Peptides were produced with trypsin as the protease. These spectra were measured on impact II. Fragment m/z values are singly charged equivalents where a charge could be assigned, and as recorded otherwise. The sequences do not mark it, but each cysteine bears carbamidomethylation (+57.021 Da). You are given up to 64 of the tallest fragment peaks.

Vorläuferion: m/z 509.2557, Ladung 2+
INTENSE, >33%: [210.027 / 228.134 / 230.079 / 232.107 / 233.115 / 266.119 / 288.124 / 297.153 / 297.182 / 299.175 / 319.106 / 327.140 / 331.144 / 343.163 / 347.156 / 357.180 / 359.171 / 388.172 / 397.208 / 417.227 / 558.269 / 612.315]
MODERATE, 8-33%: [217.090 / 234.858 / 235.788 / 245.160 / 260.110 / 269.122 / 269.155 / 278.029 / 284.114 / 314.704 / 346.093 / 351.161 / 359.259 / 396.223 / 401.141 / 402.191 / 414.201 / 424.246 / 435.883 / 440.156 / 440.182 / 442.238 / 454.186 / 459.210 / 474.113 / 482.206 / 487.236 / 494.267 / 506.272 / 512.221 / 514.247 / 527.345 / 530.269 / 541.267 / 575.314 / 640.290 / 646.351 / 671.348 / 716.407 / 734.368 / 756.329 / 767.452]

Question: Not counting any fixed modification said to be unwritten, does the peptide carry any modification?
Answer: No, nothing to report.

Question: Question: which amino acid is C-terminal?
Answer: V, valine.

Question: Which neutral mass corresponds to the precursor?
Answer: 1016.497 Da, where the mass equals 2 times (m/z − 1.00728).

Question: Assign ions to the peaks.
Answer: 233.115 is y2 +DV | 347.156 is y3 +N | 228.134 is b3 +GAV | 388.172 is b4 +C | 487.236 is b5 +V | 558.269 is b6 +A | 671.348 is b7 +L | 442.238 is y4-H2O | 514.247 is y5-NH3

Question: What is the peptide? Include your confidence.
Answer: GAVCVALNDV
Assignment confidence: firm, 99%